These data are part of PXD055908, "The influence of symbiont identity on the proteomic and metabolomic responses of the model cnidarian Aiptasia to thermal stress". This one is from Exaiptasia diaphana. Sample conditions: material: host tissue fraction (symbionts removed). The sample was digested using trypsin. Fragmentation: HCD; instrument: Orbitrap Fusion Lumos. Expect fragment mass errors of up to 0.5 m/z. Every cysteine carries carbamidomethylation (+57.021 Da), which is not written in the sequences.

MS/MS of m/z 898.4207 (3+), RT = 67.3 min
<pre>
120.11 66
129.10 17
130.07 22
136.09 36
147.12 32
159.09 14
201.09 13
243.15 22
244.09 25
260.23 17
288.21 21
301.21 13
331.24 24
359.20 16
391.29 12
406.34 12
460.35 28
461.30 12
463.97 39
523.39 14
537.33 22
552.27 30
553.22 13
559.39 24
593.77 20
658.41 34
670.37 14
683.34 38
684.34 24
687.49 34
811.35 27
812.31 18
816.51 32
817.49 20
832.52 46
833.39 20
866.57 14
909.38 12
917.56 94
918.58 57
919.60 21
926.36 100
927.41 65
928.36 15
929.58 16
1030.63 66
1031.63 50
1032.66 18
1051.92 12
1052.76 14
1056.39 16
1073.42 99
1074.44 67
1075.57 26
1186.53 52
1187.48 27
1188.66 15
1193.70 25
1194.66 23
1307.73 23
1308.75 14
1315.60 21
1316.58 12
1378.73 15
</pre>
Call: HGDNQMQDFLEANYLTEQVEAIK [high]
Chemical formula: C116H177N31O41S; Bonds covered: 18 of 22; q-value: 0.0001; Protein: Ferritin (A0A913XC47); Location: 120-142; Stretches of unproven order: H1-Q5
Identified fragments:
<pre>
120.11 66 (imm. F)
129.10 17 (y1-H2O)
130.07 22 (n/a)
136.09 36 (imm. Y)
147.12 32 (y1)
159.09 14 (n/a)
201.09 13 (n/a)
243.15 22 (y2-NH3)
244.09 25 (n/a)
260.23 17 (y2)
288.21 21 (n/a)
301.21 13 (n/a)
331.24 24 (y3)
359.20 16 (n/a)
391.29 12 (n/a)
406.34 12 (b7++)
460.35 28 (y4)
461.30 12 (n/a)
463.97 39 (b8++)
523.39 14 (n/a)
537.33 22 (b9++)
552.27 30 (b5)
553.22 13 (b5 13C)
559.39 24 (y5)
593.77 20 (b10++)
658.41 34 (b11++)
670.37 14 (n/a)
683.34 38 (b6)
684.34 24 (n/a)
687.49 34 (y6)
811.35 27 (b7)
812.31 18 (b7 13C)
816.51 32 (y7)
817.49 20 (y7 13C)
832.52 46 (b14++)
833.39 20 (n/a)
866.57 14 (n/a)
909.38 12 (b8-NH3)
917.56 94 (y8)
918.58 57 (y8 13C)
919.60 21 (n/a)
926.36 100 (b8)
927.41 65 (b8 13C)
928.36 15 (n/a)
929.58 16 (n/a)
1030.63 66 (y9)
1031.63 50 (y9 13C)
1032.66 18 (n/a)
1051.92 12 (n/a)
1052.76 14 (n/a)
1056.39 16 (b9-NH3)
1073.42 99 (b9)
1074.44 67 (b9 13C)
1075.57 26 (n/a)
1186.53 52 (b10)
1187.48 27 (b10 13C)
1188.66 15 (n/a)
1193.70 25 (y10)
1194.66 23 (y10 13C)
1307.73 23 (y11)
1308.75 14 (y11 13C)
1315.60 21 (b11)
1316.58 12 (b11 13C)
1378.73 15 (y12)
</pre>